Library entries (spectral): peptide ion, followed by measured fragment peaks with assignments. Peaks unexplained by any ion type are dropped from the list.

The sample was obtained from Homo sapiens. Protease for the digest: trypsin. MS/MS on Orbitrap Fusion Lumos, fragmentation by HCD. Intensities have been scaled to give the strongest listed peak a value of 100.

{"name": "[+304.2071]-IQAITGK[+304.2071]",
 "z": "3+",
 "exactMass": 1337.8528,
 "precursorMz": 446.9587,
 "mz_values": [159.076,187.144,215.139,226.164,286.176,305.198,305.214,390.303,418.299,451.320,508.342,518.362,546.357,589.400,591.379,600.367,609.389,617.394,702.484,730.478],
 "intensity_values": [2,2,4,2,3,2,16,16,70,28,66,5,100,17,3,3,66,98,2,5],
 "annotation": ["internal TG","internal IT-CO","internal IT","y(1)++","internal AIT","y(3)++","intact tag","a(1)","b(1)","y(1)","y(2)","a(2)","b(2)","a(3)","y(3)-H2O","b(3)-NH3","y(3)","b(3)","a(4)","b(4)"]}
Conf.: 85%
Not ruled out: [+304.2071]-LQALTGK[+304.2071], probability 10%

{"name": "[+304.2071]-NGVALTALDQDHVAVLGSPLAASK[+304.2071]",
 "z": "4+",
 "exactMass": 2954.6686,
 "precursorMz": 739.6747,
 "mz_values": [110.071,183.149,211.144,282.181,445.785,451.320,538.352,575.347,591.379,609.389,646.384,662.416,680.426,759.468,770.407,793.509,819.941,855.459,890.562,904.994,931.553,961.536,962.037,990.046,1024.556,1025.058,1033.562,1159.661,1402.748],
 "intensity_values": [6,40,16,16,11,55,98,16,8,91,24,9,65,13,38,9,46,96,8,95,8,26,38,17,57,100,25,8,14],
 "annotation": ["imm H","internal PL-CO","internal PL","internal PLA","y(6)++","y(1)","y(2)","b(3)","y(3)-H2O","y(3)","b(4)","y(4)-H2O","y(4)","b(5)","b(12)++","y(5)","b(13)++","b(14)++","y(6)","b(15)++","b(7)","b(16)++","b(16)++ M+1","b(17)++","b(18)-H2O++","b(18)-NH3++","b(18)++","b(9)","b(11)"]}
Conf.: 99%

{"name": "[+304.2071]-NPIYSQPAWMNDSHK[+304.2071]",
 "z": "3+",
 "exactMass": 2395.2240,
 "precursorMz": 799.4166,
 "mz_values": [136.076,159.092,294.693,305.214,338.209,355.176,419.258,451.320,452.744,516.310,518.264,588.379,601.399,611.304,629.395,675.411,695.349,764.462,790.437,792.458,793.740,861.479,879.490,904.481,989.536,1007.547,1035.521,1175.636,1221.600,1292.638,1389.690],
 "intensity_values": [23,40,19,14,11,16,100,54,13,13,14,31,15,19,90,40,35,9,20,44,10,17,32,44,25,65,43,28,23,10,43],
 "annotation": ["imm Y","imm W","y(2)++","intact tag","y(3)++","internal PAW","b(1)","y(1)","y(5)++","b(2)","y(6)++","y(2)","a(3)","y(7)++","b(3)","y(3)","y(9)++","a(4)","y(4)","b(4)","p-NH3+++","b(5)-H2O","b(5)","y(5)","b(6)-H2O","b(6)","y(6)","b(8)","y(7)","y(8)","y(9)"]}
Conf.: 99%

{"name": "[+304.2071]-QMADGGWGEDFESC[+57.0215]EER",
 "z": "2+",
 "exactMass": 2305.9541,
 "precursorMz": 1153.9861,
 "mz_values": [175.118,304.161,305.214,405.277,433.273,536.319,564.313,593.233,607.356,635.351,680.266,750.377,807.398,864.421,956.376,1050.496,1071.403,1072.406,1145.477,1257.470,1258.470,1351.590,1500.568,1557.590],
 "intensity_values": [43,44,18,10,92,9,44,9,9,10,32,70,12,19,100,8,20,22,19,16,19,9,9,41],
 "annotation": ["y(1)","y(2)","intact tag","a(1)","b(1)","a(2)","b(2)","y(4)","a(3)","b(3)","y(5)","b(4)","b(5)","b(6)","y(7)","b(7)","y(8)","y(8) M+1","p-NH3++","y(10)","y(10) M+1","b(10)","y(12)","y(13)"]}
Conf.: 99%